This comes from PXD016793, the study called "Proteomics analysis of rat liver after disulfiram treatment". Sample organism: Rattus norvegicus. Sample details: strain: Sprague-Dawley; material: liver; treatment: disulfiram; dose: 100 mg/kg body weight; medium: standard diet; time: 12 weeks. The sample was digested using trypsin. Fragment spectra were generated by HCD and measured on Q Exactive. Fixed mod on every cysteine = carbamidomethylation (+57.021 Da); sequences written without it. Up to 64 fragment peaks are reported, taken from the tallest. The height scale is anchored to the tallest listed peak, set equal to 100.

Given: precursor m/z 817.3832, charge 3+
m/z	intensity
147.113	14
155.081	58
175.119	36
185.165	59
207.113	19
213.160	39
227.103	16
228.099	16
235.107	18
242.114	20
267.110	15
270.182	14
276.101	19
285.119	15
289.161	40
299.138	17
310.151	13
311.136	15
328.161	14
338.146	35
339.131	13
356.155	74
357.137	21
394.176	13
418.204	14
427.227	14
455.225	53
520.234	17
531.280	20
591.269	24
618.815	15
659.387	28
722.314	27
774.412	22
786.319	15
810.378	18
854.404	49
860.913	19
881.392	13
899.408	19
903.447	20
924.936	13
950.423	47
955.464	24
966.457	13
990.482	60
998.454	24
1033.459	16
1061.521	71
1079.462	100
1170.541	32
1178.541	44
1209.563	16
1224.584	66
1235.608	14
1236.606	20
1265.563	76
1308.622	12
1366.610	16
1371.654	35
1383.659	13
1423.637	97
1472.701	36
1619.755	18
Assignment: (+26)-AGSNVM(ox)QTFTFYASEDKLENR (prob. 90%)
Modifications: an acetaldehyde adduct on the N-terminus and oxidation on M6; Mass error: +2.4 ppm; Intensity explained: 49%; Bonds covered: 19 of 20; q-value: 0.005; Precursor neutral mass: 2449.128 Da
Assignments: b2 at 155.08, y1 at 175.12, internal YA-CO at 207.11, internal YA at 235.11, b3 at 242.11, internal M(ox)Q at 276.10, y2 at 289.16, internal FY at 311.14, a4 at 328.16, b4-H2O at 338.15, b4-NH3 at 339.13, b4 at 356.16, y3 at 418.20, a5 at 427.23, b5 at 455.23, y4 at 531.28, y5 at 659.39, y6 at 774.41, y13++ at 810.38, y14++ at 860.91, y7 at 903.45, y15++ at 924.94, y16-CH4SO++ at 966.46, y8 at 990.48, y16++ at 998.45, y9 at 1061.52, y10 at 1224.58, y11 at 1371.65, y12 at 1472.70, y13 at 1619.76